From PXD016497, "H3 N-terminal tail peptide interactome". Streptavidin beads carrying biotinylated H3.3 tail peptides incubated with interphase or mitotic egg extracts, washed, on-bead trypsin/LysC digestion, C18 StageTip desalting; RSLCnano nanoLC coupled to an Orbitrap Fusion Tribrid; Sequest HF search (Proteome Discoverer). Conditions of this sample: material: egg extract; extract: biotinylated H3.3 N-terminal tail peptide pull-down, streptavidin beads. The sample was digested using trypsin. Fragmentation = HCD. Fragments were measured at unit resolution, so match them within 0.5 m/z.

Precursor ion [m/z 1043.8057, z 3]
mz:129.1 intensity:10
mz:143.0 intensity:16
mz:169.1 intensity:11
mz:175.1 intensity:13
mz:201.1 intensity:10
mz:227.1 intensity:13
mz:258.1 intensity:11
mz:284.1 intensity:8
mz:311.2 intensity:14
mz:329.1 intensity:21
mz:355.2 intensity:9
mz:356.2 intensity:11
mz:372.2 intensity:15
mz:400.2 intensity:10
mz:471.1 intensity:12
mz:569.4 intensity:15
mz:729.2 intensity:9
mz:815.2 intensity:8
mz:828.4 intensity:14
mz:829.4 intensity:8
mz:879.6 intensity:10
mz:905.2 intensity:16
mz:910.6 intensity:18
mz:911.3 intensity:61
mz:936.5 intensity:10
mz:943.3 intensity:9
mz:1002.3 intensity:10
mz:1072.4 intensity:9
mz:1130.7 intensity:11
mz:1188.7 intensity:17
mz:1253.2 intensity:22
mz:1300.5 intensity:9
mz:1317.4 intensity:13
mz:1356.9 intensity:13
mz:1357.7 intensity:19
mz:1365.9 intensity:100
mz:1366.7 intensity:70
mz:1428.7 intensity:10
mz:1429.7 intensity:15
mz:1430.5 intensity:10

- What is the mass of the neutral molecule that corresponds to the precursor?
  3128.395 Da. Working: subtract the proton mass 1.00728 from the m/z, then multiply by 3.

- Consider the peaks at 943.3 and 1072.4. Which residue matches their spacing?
  With a residue mass of 129.0, glutamate (E) matches the gap of 129.1.

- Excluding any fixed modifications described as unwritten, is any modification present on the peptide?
  No modification to report.

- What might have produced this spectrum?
  AAEGAPEEDEEMIESIENLEDMKGHTVR (prob. 99%)

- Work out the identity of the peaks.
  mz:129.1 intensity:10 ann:?
mz:143.0 intensity:16 ann:b2
mz:169.1 intensity:11 ann:?
mz:175.1 intensity:13 ann:y1
mz:201.1 intensity:10 ann:?
mz:227.1 intensity:13 ann:?
mz:258.1 intensity:11 ann:?
mz:284.1 intensity:8 ann:?
mz:311.2 intensity:14 ann:b4-H2O
mz:329.1 intensity:21 ann:b4
mz:355.2 intensity:9 ann:?
mz:356.2 intensity:11 ann:?
mz:372.2 intensity:15 ann:a5
mz:400.2 intensity:10 ann:b5
mz:471.1 intensity:12 ann:?
mz:569.4 intensity:15 ann:y5
mz:729.2 intensity:9 ann:?
mz:815.2 intensity:8 ann:y14^2
mz:828.4 intensity:14 ann:y7
mz:829.4 intensity:8 ann:y7 M+1
mz:879.6 intensity:10 ann:y15^2
mz:905.2 intensity:16 ann:?
mz:910.6 intensity:18 ann:?
mz:911.3 intensity:61 ann:?
mz:936.5 intensity:10 ann:?
mz:943.3 intensity:9 ann:y8
mz:1002.3 intensity:10 ann:?
mz:1072.4 intensity:9 ann:y9
mz:1130.7 intensity:11 ann:y19^2
mz:1188.7 intensity:17 ann:?
mz:1253.2 intensity:22 ann:?
mz:1300.5 intensity:9 ann:b24-H2O^2
mz:1317.4 intensity:13 ann:y22^2
mz:1356.9 intensity:13 ann:?
mz:1357.7 intensity:19 ann:?
mz:1365.9 intensity:100 ann:y23^2
mz:1366.7 intensity:70 ann:?
mz:1428.7 intensity:10 ann:y12 or b26^2
mz:1429.7 intensity:15 ann:y25^2
mz:1430.5 intensity:10 ann:?

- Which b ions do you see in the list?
  b2, b4 and b5.

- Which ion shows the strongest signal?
  m/z 1365.9 corresponds to y23^2, i.e. the last 23 residues (PEEDEEMIESIENLEDMKGHTVR), charge 2+.

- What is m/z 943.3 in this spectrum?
  That's y8 at m/z 943.3, in other words the last 8 residues (DMKGHTVR), charge 1+.